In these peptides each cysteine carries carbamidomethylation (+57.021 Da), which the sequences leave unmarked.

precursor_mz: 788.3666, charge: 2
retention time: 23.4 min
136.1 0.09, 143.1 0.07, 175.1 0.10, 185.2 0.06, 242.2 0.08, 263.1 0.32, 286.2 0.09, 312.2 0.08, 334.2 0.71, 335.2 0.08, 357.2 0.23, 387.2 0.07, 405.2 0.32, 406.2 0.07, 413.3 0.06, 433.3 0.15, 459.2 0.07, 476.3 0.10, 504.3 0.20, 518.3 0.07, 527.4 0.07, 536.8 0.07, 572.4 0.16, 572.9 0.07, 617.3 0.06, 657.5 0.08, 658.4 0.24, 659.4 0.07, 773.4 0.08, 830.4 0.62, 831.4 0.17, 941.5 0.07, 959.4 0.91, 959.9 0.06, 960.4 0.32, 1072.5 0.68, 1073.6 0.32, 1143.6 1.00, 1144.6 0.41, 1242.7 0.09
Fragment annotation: 1143.6 = y10, 959.4 = y8, 334.2 = b3, 1072.5 = y9, 830.4 = y7, 1144.6 = y10 iso1, 405.2 = a4, 1073.6 = y9 iso1, 263.1 = b2, 658.4 = y5, 504.3 = b5, 831.4 = y7 iso1, 572.4 = y10 2+, 433.3 = b4, 175.1 = y1, 476.3 = a5, 1242.7 = y11, 773.4 = y6, 312.2 = y2, 657.5 = y12 2+, 941.5 = y8-H2O, 527.4 = y4, 536.8 = y9 2+, 659.4 = y5 iso1, 617.3 = b6
Likeliest peptide: FDAVAIEGDMSQHR, probability 99%
Mods: none
Molecular formula: C66H102N20O23S
Monoisotopic mass: 1574.7147 Da
Mass error: +2.5 ppm
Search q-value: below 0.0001
Source protein: DEAD/DEAH box helicase domain protein (Nmar_1182, A9A5S3)
Species: Nitrosopumilus maritimus
Observed mass: 1574.719 Da
Order taken from the database: F1-D2, S11-Q12

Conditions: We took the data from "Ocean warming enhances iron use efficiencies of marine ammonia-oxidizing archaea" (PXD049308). Organism of origin: Nitrosopumilus maritimus SCM1. The sample: strain: SCM1; material: whole cells; medium: trace metal clean medium with 1 mM ammonia. Protease: trypsin. Data were collected on Orbitrap Fusion. Fragment m/z values are accurate only to about 0.5.